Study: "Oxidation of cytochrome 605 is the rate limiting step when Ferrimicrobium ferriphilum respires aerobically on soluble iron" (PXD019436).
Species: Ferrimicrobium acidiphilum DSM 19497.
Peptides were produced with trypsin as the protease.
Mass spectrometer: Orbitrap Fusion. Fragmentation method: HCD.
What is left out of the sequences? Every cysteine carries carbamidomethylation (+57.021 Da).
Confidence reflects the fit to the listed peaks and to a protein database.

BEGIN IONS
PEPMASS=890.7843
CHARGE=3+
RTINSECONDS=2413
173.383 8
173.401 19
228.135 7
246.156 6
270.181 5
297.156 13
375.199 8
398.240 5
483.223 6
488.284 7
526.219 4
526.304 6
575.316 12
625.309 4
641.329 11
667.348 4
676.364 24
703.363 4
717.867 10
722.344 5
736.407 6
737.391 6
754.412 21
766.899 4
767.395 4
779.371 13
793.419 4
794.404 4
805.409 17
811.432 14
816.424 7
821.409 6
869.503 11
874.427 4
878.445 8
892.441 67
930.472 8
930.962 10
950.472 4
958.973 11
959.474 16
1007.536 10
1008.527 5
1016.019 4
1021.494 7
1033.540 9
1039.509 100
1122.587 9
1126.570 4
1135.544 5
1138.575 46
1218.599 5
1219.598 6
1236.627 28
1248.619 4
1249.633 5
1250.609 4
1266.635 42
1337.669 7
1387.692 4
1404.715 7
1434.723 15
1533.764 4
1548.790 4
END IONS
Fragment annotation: y2 = 246.156, y3 = 375.199, y4 = 488.284, y5 = 575.316, y6 = 676.364, y7 = 805.409, y8 = 892.441, y9 = 1039.509, y10 = 1138.575, y11 = 1266.635, y12 = 1337.669, y13 = 1434.723, y13++ = 717.867, y18++ = 958.973, b3 = 270.181, b4 = 398.240, b5 = 526.304, b6 = 641.329, b7 = 754.412, b8 = 811.432, b11 = 1122.587, b12 = 1236.627, b14 = 1404.715, y8-H2O = 874.427, y9-H2O = 1021.494, y11-H2O = 1248.619, y11-NH3++ = 625.309, b7-H2O = 736.407, b7-NH3 = 737.391, b8-H2O = 793.419, b8-NH3 = 794.404, b12-NH3 = 1219.598, b14-NH3 = 1387.692, VQ internal = 228.135, PAQ internal = 297.156, y18++ isotope = 959.474, y11-H2O isotope = 1249.633
Matches:
- GLVQQDLGPVDNPAQVFSETSLEAR (0.99)
PTMs: none
Molecular formula: C115H184N32O41
Calculated monoisotopic mass: 2669.3297 Da
Matched intensity: 76%
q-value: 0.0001
Protein: Molybdate ABC transporter periplasmic substrate-binding protein (FEAC_29540, A0A0D8FQA8)
Order not shown by the fragments: G1-V3, P9-D11, A24-R25